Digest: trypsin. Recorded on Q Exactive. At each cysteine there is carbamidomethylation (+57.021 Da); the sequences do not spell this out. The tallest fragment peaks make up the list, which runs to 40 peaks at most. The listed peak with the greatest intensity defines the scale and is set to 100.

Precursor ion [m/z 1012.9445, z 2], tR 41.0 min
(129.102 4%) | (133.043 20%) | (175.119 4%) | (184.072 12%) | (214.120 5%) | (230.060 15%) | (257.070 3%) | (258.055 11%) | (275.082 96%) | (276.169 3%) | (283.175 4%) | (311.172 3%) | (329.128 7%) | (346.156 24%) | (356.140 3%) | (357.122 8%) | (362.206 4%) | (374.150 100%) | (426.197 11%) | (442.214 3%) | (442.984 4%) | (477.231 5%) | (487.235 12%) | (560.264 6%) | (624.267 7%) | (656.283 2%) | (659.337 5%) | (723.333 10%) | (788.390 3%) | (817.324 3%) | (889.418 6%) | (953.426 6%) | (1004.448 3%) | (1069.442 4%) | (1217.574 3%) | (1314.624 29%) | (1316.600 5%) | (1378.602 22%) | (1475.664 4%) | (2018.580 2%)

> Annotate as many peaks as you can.
y1-H2O (129.102), a1 (133.043), internal-NV (214.120), b2-H2O (257.070), b2-NH3 (258.055), b2 (275.082), internal-PGGV (311.172), a3 (346.156), b3-H2O (356.140), b3-NH3 (357.122), y3 (362.206), b3 (374.150), internal-PGGVD (426.197), y4 (477.231), b4 (487.235), y5 (624.267), y6-CH4SO (659.337), y6 (723.333), y8 (953.426), y9-CH4SO (1004.448), y12-CH4SO (1217.574), y13-CH4SO (1314.624)

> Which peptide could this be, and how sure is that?
CNVICPGGVDTEVM(+15.99)DSQK, near certain

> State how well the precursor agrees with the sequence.
+4.7 ppm, based on a calculated m/z of 1012.9397.